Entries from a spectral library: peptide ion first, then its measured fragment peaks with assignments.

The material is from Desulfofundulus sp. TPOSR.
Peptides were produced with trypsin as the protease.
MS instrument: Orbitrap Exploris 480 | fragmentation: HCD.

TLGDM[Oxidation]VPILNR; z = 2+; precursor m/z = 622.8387
101.072 4
102.056 2
102.279 2
104.053 2 imm M
110.072 5
120.081 9
129.103 32
130.086 2
136.076 11
143.119 3 int LG-CO
147.114 3
169.134 22
171.115 2 int LG
173.129 13
175.119 11 y1
183.150 2 int PI-CO
185.168 2
187.145 57 a2
187.166 2
197.130 8 b2-H2O
199.181 3
201.125 3
211.147 2 int PI
212.105 4
215.140 15 b2
219.116 3 int M[Oxidation]V-CO
226.120 2
235.121 2
240.098 4
247.111 2 int M[Oxidation]V
254.151 16 b3-H2O
263.071 3 int DM[Oxidation]
272.164 2 b3
289.164 4 y2
297.193 8
320.093 17 int GDM[Oxidation]
325.188 11
355.123 3
362.150 3
373.154 2
387.189 3 b4
391.167 4
402.247 5 y3
419.161 4 int GDM[Oxidation]V
433.176 2 int LGDM[Oxidation]
460.753 6
470.227 2 b5-CH4SO
483.774 2
504.250 4
515.338 2 y4
516.214 5 b5-H2O
534.227 3 b5
547.243 6
559.270 4
569.297 4 b6-CH4SO
581.831 3
588.271 2
590.837 3 p-CH4SO++
595.350 4 y5-NH3
596.329 2
605.298 6 a6
612.385 100 y5
613.823 4
614.355 5
615.278 3 b6-H2O
618.316 4
631.240 2
633.295 3 b6
668.353 3
675.351 3
676.333 2
690.352 2
711.457 14 y6
712.473 7
720.036 2
726.405 3
742.400 2
745.422 3
764.395 2
769.396 2
775.444 2
776.397 6
794.496 5 y7-CH4SO
823.440 5
852.903 3
858.492 11 y7
887.505 2
888.532 2
889.483 6
909.522 3 y8-CH4SO
920.488 44
966.540 24 y9-CH4SO
973.516 6 y8
974.507 3
991.521 4
1004.513 4
1012.548 2
1030.540 48 y9
1048.547 27
1147.614 7
Posterior probability: 0.99

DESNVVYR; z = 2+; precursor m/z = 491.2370
101.071 3
102.055 10 imm E
104.053 21
107.172 3
129.102 12
130.086 6
136.075 6 imm Y
147.113 9
151.025 3
157.062 3
171.149 3
173.092 4
175.120 21 y1
181.062 15
186.123 3
199.071 9
202.083 7 int SN
203.121 3
217.083 63 a2
235.143 3
240.132 3
244.129 3
245.078 34 b2
258.145 3
276.453 3
301.153 5 int SNV
314.099 4 b3-H2O
321.157 5 y2-NH3
338.184 27 y2
391.225 3
416.220 4
425.228 38
428.135 3
429.127 3 b4-NH3
437.253 52 y3
473.242 11
474.230 8
536.323 31 y4
545.223 3 b5
574.289 3
578.272 4
624.321 8
633.336 6 y5-NH3
650.368 39 y5
651.353 8
677.344 6
684.243 6
705.336 4
720.369 5 y6-NH3
721.354 7
737.396 100 y6
752.389 13
783.310 5
806.382 5
834.376 6
848.434 3 y7-H2O
849.447 23
859.402 3
876.419 5
877.401 7
878.416 3
Posterior probability: 0.99

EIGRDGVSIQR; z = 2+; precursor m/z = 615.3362
110.072 12
112.088 5 imm R-NH3
129.103 20
140.161 5
175.120 34 y1
209.101 5
211.661 6
215.140 22 a2
272.170 7
272.524 5
286.152 9 y2-NH3
474.269 10
503.292 8 y4
550.815 55 y10++
556.276 6
571.286 21 b5
597.336 7
597.817 11
598.326 18
606.330 100 p-H2O++
607.325 14
654.347 7
659.383 27 y6
724.395 10
727.373 8 b7
774.414 10 y7
796.393 11 b8-H2O
814.409 10 b8
927.493 14 b9
970.514 23 y9-NH3
1027.551 6 a10
1055.550 24 b10
Posterior probability: 0.99

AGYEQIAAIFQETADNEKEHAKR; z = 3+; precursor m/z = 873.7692
101.071 3 a2
108.837 4
108.892 3
115.119 2
120.081 2 imm F
129.066 2 b2
129.103 6
136.063 2
136.076 40 imm Y
147.114 2
175.120 9 y1
193.098 2 int GY-CO
214.156 2 int QI-CO
221.094 2 int GY
231.098 2 int ET
240.099 4 int EQ-H2O
242.152 2 int QI
256.167 3 int IAA
258.110 6 int EQ
276.134 2 int FQ
292.130 12 b3
293.113 8 int YE
350.134 4 int GYE
353.185 3
358.141 2
374.252 2 y3
375.168 2
393.180 4 a4
403.164 4 b4-H2O
421.173 16 b4
424.220 3
438.200 3
478.191 2
489.237 3
495.260 2
511.313 7 y4
513.270 2
516.248 2
532.208 4 b5-NH3
549.233 13 b5
617.296 5
620.274 2
634.327 4
640.354 4 y5
645.291 4 b6-NH3
649.827 4 y11++
660.347 2
662.319 8 b6
694.381 2
705.365 2
714.355 5 y12++
714.845 2
717.850 2
727.715 3
728.040 4
733.356 4 b7
744.926 2
758.413 4
768.447 3 y6
769.870 4 y13-NH3++
778.380 6 y13++
804.390 4 b8
843.404 4 y14-NH3++
851.914 32 y14++
867.771 2 p-H2O+++
897.503 2 y7
899.948 2 y15-NH3++
908.457 23 y15++
934.970 2 y16-H2O++
935.472 3 y16-NH3++
943.732 2
943.976 42 y16++
970.487 4 y17-H2O++
970.987 7 y17-NH3++
979.494 100 y17++
1011.538 9 y8
1027.530 3 y18-NH3++
1036.039 41 y18++
1037.024 11
1041.073 7
1072.519 2
1083.036 2
1091.059 2 y19-H2O++
1091.563 12 y19-NH3++
1092.051 10
1100.073 26 y19++
1126.571 5 y9
1132.799 2
1137.616 2
1147.556 3
1155.586 2 y20-H2O++
1156.079 5 y20-NH3++
1164.592 13 y20++
1171.592 3
1197.595 5 y10
1249.622 3
1298.651 6 y11
1427.703 6 y12
1555.764 2 y13
1702.801 4 y14
Posterior probability: 0.99